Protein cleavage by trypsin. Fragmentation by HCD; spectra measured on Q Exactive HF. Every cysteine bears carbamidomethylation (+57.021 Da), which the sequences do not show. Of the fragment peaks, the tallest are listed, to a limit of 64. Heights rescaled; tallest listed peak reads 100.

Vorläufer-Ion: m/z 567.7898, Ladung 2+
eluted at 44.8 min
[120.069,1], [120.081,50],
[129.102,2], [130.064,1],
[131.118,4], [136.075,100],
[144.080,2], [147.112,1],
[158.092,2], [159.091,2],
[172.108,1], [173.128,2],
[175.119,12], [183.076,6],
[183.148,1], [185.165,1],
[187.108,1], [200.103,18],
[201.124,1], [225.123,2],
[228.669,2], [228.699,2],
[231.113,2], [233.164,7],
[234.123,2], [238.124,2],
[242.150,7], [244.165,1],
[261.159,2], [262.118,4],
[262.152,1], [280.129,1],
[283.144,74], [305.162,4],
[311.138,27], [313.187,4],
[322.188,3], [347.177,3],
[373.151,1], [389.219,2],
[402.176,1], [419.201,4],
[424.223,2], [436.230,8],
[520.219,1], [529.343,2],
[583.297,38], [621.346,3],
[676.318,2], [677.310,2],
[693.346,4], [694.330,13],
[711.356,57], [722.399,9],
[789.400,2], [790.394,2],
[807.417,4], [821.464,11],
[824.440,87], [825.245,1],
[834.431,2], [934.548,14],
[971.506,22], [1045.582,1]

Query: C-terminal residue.
R, arginine.

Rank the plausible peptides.
#1 YFLQFNFR (confident)

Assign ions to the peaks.
136.075 -> Y immonium, 824.440 -> y6, 283.144 -> a2, 711.356 -> y5, 120.081 -> F immonium, 583.297 -> y4, 311.138 -> b2, 971.506 -> y7, 694.330 -> y5-NH3, 175.119 -> y1, 436.230 -> y3, 242.150 -> internal-LQ, 233.164 -> internal-FL-CO, 419.201 -> y3-NH3, 807.417 -> y6-NH3, 262.118 -> internal-FN, 305.162 -> y2-NH3, 322.188 -> y2, 158.092 -> y1-NH3, 424.223 -> b3, 261.159 -> internal-FL, 389.219 -> internal-FLQ, 234.123 -> internal-FN-CO

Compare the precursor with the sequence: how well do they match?
Against the calculated m/z of 567.7902, the error is -0.7 ppm.

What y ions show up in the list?
y1, y2, y3, y4, y5, y6 and y7.

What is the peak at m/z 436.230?
m/z 436.230 is identified as y3, representing the last 3 residues (NFR), charge 1+.